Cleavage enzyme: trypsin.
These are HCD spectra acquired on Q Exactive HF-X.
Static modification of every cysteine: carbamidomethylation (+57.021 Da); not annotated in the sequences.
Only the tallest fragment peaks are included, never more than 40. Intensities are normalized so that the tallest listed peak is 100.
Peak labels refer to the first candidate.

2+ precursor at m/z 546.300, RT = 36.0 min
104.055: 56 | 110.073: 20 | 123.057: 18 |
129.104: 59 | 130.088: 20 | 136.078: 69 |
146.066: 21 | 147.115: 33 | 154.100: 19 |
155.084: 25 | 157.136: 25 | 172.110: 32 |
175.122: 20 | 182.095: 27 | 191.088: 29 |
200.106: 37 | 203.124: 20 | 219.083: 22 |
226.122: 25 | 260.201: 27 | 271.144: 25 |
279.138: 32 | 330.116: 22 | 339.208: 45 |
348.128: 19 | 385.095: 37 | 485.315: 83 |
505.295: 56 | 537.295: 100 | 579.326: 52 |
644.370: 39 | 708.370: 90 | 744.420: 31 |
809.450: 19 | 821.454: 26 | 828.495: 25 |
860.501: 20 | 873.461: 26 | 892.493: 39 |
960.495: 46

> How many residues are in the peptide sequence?
10 residues in total.

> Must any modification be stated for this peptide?
Yes, the peptide bears oxidation on M8.

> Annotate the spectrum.
y1+ 147.115
y2+ 260.201
y5+ 579.326
y6+ 708.370
y7+ 821.454
y8+ 892.493
b2+ 200.106
b3+ 271.144
y1-H2O+ 129.104
y1-NH3+ 130.088
y6-CH4SO+ 644.370
y8-CH4SO+ 828.495
b2-H2O+ 182.095
a2+ 172.110
p-H2O++ 537.295
imm. M 104.055

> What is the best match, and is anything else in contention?
QAAIEATM[Oxidation]LK
Estimated confidence: confident
Close rivals: none
Likely co-fragmented peptide: MSEMQPQLK [z=2] - b2+ 219.083, b3+ 348.128, y4+ 485.315, y6+ 744.420, y7+ 873.461, y8+ 960.495